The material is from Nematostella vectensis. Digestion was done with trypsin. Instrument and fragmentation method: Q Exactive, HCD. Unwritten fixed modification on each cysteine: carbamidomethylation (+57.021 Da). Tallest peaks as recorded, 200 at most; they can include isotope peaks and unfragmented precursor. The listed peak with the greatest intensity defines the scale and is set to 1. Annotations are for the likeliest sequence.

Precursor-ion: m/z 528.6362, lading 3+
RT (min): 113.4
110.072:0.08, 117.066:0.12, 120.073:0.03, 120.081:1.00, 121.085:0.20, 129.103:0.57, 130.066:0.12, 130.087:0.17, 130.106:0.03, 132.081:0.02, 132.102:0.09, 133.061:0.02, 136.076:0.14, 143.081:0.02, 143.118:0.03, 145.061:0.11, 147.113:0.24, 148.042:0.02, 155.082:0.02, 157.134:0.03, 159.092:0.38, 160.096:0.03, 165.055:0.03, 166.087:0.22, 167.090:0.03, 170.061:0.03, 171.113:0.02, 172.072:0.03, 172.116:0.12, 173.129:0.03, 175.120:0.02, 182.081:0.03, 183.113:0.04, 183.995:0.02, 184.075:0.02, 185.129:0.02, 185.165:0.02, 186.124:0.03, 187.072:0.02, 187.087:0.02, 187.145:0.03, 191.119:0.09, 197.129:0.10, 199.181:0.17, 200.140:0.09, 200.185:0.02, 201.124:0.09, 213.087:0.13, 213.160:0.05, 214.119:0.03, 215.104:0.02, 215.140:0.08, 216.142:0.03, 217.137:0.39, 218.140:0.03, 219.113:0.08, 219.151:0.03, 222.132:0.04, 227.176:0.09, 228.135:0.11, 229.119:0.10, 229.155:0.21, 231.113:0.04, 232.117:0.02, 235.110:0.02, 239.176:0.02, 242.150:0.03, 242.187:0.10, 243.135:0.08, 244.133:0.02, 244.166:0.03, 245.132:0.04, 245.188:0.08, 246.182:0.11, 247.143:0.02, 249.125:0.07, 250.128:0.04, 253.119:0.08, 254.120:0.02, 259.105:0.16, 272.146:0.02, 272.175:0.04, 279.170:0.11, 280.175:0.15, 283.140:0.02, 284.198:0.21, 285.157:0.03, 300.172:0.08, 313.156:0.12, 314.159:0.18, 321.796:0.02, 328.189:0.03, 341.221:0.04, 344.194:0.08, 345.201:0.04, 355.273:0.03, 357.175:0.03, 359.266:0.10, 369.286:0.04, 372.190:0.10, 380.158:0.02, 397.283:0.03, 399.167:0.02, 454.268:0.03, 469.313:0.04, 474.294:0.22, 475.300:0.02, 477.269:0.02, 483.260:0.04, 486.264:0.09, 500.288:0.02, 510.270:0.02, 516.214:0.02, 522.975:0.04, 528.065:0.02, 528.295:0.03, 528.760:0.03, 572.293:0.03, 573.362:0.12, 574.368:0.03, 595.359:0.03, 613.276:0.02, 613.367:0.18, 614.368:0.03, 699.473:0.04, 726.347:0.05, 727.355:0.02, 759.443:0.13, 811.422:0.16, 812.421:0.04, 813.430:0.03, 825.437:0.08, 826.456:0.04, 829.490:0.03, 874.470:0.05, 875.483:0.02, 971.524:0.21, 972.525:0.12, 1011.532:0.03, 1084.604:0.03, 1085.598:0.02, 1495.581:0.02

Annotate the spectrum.
129.10 is y1-H2O; 159.09 is W immonium; 147.11 is y1; 474.29 is y4; 971.52 is y8; 229.16 is y2-NH3; 613.37 is b6; 130.09 is y1-NH3; 259.11 is b3; 759.44 is y6; 573.36 is y5; 972.53 is y8 13C; 117.07 is a2; 246.18 is y2; 145.06 is b2; 372.19 is b4; 359.27 is y3; 486.26 is y8^2+; 344.19 is a4; 874.47 is y7; 726.35 is internal PDWVDL; 483.26 is b5-NH3; 345.20 is a4 13C; 231.11 is a3; 469.31 is internal NLKI; 355.27 is internal LKI; 130.11 is y1-H2O 13C; 614.37 is b6 13C; 574.37 is y5 13C; 285.16 is internal GNL; 1084.60 is y9; 595.36 is b6-H2O; 328.19 is internal VDL; 1011.53 is b9; 160.10 is W immonium 13C; 454.27 is internal KIPD; 475.30 is y4 13C; 727.36 is internal PDWVDL 13C; 516.21 is internal DWVD; 399.17 is internal PDW; 500.29 is b5

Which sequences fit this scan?
* SGNLKIPDWVDLVK (almost certain, 99%)

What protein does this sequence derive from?
40S ribosomal protein S19 (NEMVEDRAFT_v1g172396, A7SN77), residues 26 to 39.

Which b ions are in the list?
b2, b3, b4, b5, b6 and b9.

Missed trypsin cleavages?
1 missed, following K5.

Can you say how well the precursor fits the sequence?
The theoretical value, m/z 528.6312, yields a relative error of +9.4 ppm.